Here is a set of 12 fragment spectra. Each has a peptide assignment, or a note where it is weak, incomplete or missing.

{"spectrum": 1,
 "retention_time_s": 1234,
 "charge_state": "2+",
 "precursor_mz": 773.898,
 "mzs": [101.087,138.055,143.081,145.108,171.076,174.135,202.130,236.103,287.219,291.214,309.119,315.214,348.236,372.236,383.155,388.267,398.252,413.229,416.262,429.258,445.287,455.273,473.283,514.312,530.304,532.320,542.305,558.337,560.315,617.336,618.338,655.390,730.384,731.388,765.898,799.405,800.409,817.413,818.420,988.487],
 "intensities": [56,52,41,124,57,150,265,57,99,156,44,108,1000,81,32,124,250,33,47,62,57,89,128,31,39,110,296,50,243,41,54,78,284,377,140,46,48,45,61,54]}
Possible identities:
#1 [iTRAQ4plex]-GLTGSP[Oxidation]GSP[Oxidation]GPDGK[iTRAQ4plex] (confidence 45%)
Assigned peaks: P[Oxidation]G-CO internal = 143.081, whole tag = 145.108, P[Oxidation]G internal = 171.076, a1 = 174.135, b1 = 202.130, a2 = 287.219, y1 = 291.214, b2 = 315.214, y2 = 348.236, P[Oxidation]GPD internal = 383.155, a3 = 388.267, b3-H2O = 398.252, b3 = 416.262, a4 = 445.287, b4-H2O = 455.273, b4 = 473.283, a5 = 532.320, b5-H2O = 542.305, b5 = 560.315, y5 = 617.336, b7 = 730.384, b8-H2O = 799.405, b8 = 817.413

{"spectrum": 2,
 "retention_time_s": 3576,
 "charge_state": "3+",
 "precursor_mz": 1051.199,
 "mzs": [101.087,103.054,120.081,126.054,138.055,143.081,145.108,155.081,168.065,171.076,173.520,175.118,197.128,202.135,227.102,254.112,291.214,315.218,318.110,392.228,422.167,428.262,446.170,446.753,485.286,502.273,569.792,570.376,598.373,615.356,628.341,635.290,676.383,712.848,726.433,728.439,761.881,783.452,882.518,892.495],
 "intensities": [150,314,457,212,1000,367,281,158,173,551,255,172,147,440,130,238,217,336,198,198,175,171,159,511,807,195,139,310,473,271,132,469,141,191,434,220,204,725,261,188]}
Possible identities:
#1 [iTRAQ4plex]-FGGGGDAGSK[iTRAQ4plex]GPM[Oxidation]VSAQESQAQAILQQAR isolated at M+1 (confidence 40%)
#2 [iTRAQ4plex]-FGGGGDAGSK[iTRAQ4plex]GP[Oxidation]MVSAQESQAQAILQQAR isolated at M+1 (confidence 15%)
The fragments leave the site open.
Assigned peaks for the first candidate: F immonium = 120.081, whole tag = 145.108, y1 = 175.118, y4 = 502.273, y5 = 615.356, b6 = 635.290, y6 = 728.439, b14++ = 761.881

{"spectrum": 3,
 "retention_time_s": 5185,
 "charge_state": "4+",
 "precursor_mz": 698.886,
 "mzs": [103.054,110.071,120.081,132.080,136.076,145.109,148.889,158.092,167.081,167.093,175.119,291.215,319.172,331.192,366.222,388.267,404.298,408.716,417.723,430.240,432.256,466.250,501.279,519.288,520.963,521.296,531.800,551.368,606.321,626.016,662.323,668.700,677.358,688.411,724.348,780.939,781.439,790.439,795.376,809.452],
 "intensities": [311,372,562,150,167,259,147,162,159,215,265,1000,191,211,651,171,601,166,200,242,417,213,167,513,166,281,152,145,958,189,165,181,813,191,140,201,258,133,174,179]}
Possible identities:
#1 [iTRAQ4plex]-K[iTRAQ4plex]QADLEK[iTRAQ4plex]EE[Carbamidomethyl]LAEELASSLSGR (confidence 10%)
#2 [iTRAQ4plex]-K[iTRAQ4plex]QADLEK[iTRAQ4plex]E[Carbamidomethyl]ELAEELASSLSGR (confidence 10%)
#3 [iTRAQ4plex]-K[iTRAQ4plex]QADLE[Carbamidomethyl]K[iTRAQ4plex]EELAEELASSLSGR (confidence 10%)
The fragments leave the site open.
Assigned peaks for the first candidate: whole tag = 145.109, y1-NH3 = 158.092, y1 = 175.119, y3 = 319.172, b4++ = 366.222, y4 = 432.256, y5-H2O = 501.279, y5 = 519.288, b9+++ = 520.963, b9+++ isotope = 521.296, y6 = 606.321, y7 = 677.358, b9++ = 780.939, b9++ isotope = 781.439, y8 = 790.439

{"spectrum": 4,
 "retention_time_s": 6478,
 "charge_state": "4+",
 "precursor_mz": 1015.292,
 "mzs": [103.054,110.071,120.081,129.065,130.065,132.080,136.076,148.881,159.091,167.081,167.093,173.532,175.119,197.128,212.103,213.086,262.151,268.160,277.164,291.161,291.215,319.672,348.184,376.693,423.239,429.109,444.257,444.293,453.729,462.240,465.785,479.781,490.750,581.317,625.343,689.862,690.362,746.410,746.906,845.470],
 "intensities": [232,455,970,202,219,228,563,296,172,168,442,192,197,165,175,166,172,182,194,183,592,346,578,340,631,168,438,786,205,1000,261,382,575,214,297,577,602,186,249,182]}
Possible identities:
#1 [iTRAQ4plex]-DK[iTRAQ4plex]AQNLYQELLTQEGQASFQGLK[iTRAQ4plex]DNVFDGLVR isolated at M+1 (confidence 55%)
Assigned peaks: F immonium = 120.081, Y immonium = 136.076, y1 = 175.119, b5++ = 423.239, y4 = 444.293, b6++ = 479.781, b8++ = 625.343, b9++ = 689.862, b9++ isotope = 690.362, b10++ = 746.410, b10++ isotope = 746.906, b5 = 845.470

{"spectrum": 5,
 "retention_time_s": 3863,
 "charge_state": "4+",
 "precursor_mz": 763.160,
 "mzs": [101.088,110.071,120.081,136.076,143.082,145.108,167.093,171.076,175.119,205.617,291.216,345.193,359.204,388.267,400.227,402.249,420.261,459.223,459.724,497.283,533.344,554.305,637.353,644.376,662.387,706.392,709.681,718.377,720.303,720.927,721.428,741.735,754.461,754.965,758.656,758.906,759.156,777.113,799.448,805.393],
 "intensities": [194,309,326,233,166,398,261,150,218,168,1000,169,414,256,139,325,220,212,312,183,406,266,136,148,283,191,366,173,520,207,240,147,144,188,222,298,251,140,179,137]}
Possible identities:
#1 [iTRAQ4plex]-AEMEDLVSSK[iTRAQ4plex]DDVGK[iTRAQ4plex]NVHELEK[iTRAQ4plex] isolated at M+1 (confidence 90%)
Source protein: Myosin-11 (MYH11, P35749) | Position in protein: 1511-1532 | Organism: Homo sapiens
Assigned peaks: H immonium = 110.071, whole tag = 145.108, y1 = 291.216, b2 = 345.193, y5++ = 400.227, y2-H2O = 402.249, y2 = 420.261, y3 = 533.344, y4-H2O = 644.376, y4 = 662.387, y15+++ = 706.392, b5 = 720.303, y10++ = 720.927, y10++ isotope = 721.428, parent-NH3++++ = 758.656, parent-NH3++++ isotope = 758.906, parent-NH3++++ 2nd isotope = 759.156, y17+++ = 777.113, y5 = 799.448

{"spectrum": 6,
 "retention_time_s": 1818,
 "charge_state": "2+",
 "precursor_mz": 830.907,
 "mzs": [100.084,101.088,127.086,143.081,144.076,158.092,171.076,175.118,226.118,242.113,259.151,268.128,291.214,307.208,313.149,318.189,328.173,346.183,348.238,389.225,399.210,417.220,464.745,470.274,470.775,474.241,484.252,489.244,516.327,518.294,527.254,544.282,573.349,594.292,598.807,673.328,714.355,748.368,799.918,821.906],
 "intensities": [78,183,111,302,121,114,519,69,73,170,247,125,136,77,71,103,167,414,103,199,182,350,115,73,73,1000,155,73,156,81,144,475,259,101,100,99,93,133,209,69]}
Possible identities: not identified

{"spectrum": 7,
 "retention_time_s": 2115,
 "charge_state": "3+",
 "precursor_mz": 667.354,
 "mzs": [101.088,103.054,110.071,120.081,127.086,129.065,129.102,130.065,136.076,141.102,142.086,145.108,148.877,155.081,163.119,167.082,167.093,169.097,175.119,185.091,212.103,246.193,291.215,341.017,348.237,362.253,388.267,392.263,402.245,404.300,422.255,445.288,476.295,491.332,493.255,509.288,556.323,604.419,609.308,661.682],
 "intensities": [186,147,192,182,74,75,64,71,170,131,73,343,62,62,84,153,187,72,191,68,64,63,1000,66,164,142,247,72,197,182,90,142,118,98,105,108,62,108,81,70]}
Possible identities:
#1 [iTRAQ4plex]-APSVANVGSH[Carbamidomethyl]C[Carbamidomethyl]DLSLK[iTRAQ4plex] (confidence 25%)
Assigned peaks: H immonium = 110.071, whole tag = 145.108, y1 = 291.215, y2 = 404.300, y3 = 491.332, y4 = 604.419, y9++ = 609.308, parent-NH3+++ = 661.682

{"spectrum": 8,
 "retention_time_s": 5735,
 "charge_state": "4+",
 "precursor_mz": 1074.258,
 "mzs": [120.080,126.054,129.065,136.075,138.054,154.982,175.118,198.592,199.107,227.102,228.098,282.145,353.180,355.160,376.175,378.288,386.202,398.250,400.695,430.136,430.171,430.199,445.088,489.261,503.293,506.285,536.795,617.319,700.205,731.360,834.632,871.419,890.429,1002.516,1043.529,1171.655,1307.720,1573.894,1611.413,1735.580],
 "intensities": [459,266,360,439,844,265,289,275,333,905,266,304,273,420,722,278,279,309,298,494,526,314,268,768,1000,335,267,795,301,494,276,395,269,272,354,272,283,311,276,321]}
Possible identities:
#1 [iTRAQ4plex]-AC[Carbamidomethyl]LQNSAIIATPEQLQAAYEDGFHQC[Carbamidomethyl]DAGWLADQTVR isolated at M+2 (confidence 30%)
#2 [iTRAQ4plex]-AC[Carbamidomethyl]LQNSAIIATPEQLQ[Deamidated]AAYEDGFHQC[Carbamidomethyl]DAGWLADQTVR isolated at M+1 (confidence 10%)
#3 [iTRAQ4plex]-AC[Carbamidomethyl]LQNSAIIATPEQ[Deamidated]LQAAYEDGFHQC[Carbamidomethyl]DAGWLADQTVR isolated at M+1 (confidence 10%)
#4 [iTRAQ4plex]-AC[Carbamidomethyl]LQNSAIIATPEQLQAAYEDGFHQ[Deamidated]C[Carbamidomethyl]DAGWLADQTVR isolated at M+1 (confidence 10%)
A deamidated peptide is hard to tell from a heavier isotope of the unmodified one.
Assigned peaks for the first candidate: F immonium = 120.080, Y immonium = 136.075, y1 = 175.118, PEQ internal = 355.160, b2 = 376.175, NSAI internal = 386.202, DAGW internal = 430.171, b3 = 489.261, y4 = 503.293, b4 = 617.319, b5 = 731.360, b7-H2O = 871.419, b8 = 1002.516

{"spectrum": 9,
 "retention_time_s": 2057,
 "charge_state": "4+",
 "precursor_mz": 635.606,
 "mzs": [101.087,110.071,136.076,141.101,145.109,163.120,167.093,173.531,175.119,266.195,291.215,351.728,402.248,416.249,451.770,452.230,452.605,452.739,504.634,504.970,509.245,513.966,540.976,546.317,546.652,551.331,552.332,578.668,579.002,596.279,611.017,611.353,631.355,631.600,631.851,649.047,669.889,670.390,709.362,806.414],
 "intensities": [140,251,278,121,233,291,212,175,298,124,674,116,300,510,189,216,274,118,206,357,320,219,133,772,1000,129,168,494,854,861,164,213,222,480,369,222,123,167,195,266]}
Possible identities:
#1 [iTRAQ4plex]-K[iTRAQ4plex]REEAPSLRPAPP[Oxidation]PISGGGYR (confidence 20%)
#2 [iTRAQ4plex]-K[iTRAQ4plex]REEAP[Oxidation]SLRPAPPPISGGGYR (confidence 15%)
#3 [iTRAQ4plex]-K[iTRAQ4plex]REEAPSLRP[Oxidation]APPPISGGGYR (confidence 15%)
#4 [iTRAQ4plex]-K[iTRAQ4plex]REEAPSLRPAP[Oxidation]PPISGGGYR (confidence 15%)
The fragments leave the site open.
Assigned peaks for the first candidate: Y immonium = 136.076, whole tag = 145.109, y1 = 175.119, b3++ = 351.728, b4++ = 416.249, b5++ = 451.770, b9+++ = 452.605, y5 = 509.245, PSLRP internal = 551.331, b13+++ = 578.668, b13+++ isotope = 579.002, y6 = 596.279, b14+++ = 611.017, b14+++ isotope = 611.353, b9-NH3++ = 669.889, b9-NH3++ isotope = 670.390, y7 = 709.362, y8 = 806.414

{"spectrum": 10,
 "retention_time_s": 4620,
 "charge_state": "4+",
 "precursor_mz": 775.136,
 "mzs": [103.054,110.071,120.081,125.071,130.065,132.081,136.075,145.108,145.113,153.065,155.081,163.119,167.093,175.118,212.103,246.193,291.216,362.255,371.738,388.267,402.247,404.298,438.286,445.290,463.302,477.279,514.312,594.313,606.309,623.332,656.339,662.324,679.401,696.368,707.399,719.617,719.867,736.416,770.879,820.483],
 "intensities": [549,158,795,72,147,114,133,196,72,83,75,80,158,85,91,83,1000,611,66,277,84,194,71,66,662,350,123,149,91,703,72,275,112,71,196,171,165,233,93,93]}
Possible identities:
#1 [iTRAQ4plex]-HTGPGILSM[Oxidation]ANAGPNTN[Deamidated]GSQFFIC[Carbamidomethyl]TAK[iTRAQ4plex] isolated at M+1 (confidence 30%)
#2 [iTRAQ4plex]-HTGPGILSM[Oxidation]ANAGPNTNGSQFFIC[Carbamidomethyl]TAK[iTRAQ4plex] isolated at M+2 (confidence 25%)
#3 [iTRAQ4plex]-HTGPGILSM[Oxidation]AN[Deamidated]AGPNTNGSQFFIC[Carbamidomethyl]TAK[iTRAQ4plex] isolated at M+1 (confidence 15%)
#4 [iTRAQ4plex]-HTGPGILSMANAGP[Oxidation]NTNGSQFFIC[Carbamidomethyl]TAK[iTRAQ4plex] isolated at M+2 (confidence 10%)
Assigned peaks for the first candidate: H immonium = 110.071, F immonium = 120.081, GP internal = 155.081, PN internal = 212.103, y1 = 291.216, y2 = 362.255, y3-H2O = 445.290, y3 = 463.302, b5 = 594.313, y4-NH3 = 606.309, y4 = 623.332, a6 = 679.401, b6 = 707.399, y5 = 736.416, b7 = 820.483

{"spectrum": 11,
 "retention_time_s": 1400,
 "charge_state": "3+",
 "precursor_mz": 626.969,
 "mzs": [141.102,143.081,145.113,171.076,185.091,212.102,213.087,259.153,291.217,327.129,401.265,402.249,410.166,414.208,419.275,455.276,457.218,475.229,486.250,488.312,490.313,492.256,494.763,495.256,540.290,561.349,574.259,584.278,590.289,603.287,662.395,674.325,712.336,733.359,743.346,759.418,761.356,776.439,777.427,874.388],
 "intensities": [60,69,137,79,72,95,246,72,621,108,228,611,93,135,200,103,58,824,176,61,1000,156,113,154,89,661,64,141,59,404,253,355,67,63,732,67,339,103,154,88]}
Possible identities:
#1 [iTRAQ4plex]-NTDQASM[Oxidation]PDN[Ammonia-loss]TAAQK[iTRAQ4plex] (confidence 30%)
#2 [iTRAQ4plex]-NTDQASMP[Oxidation]DN[Ammonia-loss]TAAQK[iTRAQ4plex] (confidence 5%)
The fragments leave the site open.
Assigned peaks for the first candidate: AA internal = 143.081, PD-CO internal = 185.091, PD internal = 213.087, b1 = 259.153, y1 = 291.217, y2-H2O = 401.265, y2-NH3 = 402.249, y2 = 419.275, b3-H2O = 457.218, b3 = 475.229, y8++ = 486.250, y3 = 490.313, y4 = 561.349, b4 = 603.287, y5 = 662.395, b5 = 674.325, a6 = 733.359, b6-H2O = 743.346, y6 = 759.418, b6 = 761.356

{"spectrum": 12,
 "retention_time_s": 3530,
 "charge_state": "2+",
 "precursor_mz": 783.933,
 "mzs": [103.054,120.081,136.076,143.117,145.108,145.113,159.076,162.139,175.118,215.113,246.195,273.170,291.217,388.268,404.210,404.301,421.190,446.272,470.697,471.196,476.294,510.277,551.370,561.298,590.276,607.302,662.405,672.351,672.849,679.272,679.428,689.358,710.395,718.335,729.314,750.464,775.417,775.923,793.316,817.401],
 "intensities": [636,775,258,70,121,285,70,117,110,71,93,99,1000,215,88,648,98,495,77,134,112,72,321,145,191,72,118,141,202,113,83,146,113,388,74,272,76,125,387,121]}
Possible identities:
#1 [iTRAQ4plex]-QME[Carbamidomethyl]QVAQFLK[iTRAQ4plex] (confidence 75%)
Assigned peaks: F immonium = 120.081, b1 = 273.170, y1 = 291.217, b2 = 404.210, y2 = 404.301, y3 = 551.370, b3 = 590.276, y4-NH3 = 662.405, y4 = 679.428, b4 = 718.335, y5 = 750.464, parent-NH3++ = 775.417, parent-NH3++ isotope = 775.923, b5 = 817.401

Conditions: Species of origin: Homo sapiens. Sample conditions: material: brain vessel tissue; groups in itraq mix: control and three intracranial aneurysm subgroups (pooled). Proteins were subjected to digestion with trypsin. Run on LTQ Orbitrap, fragmented with HCD.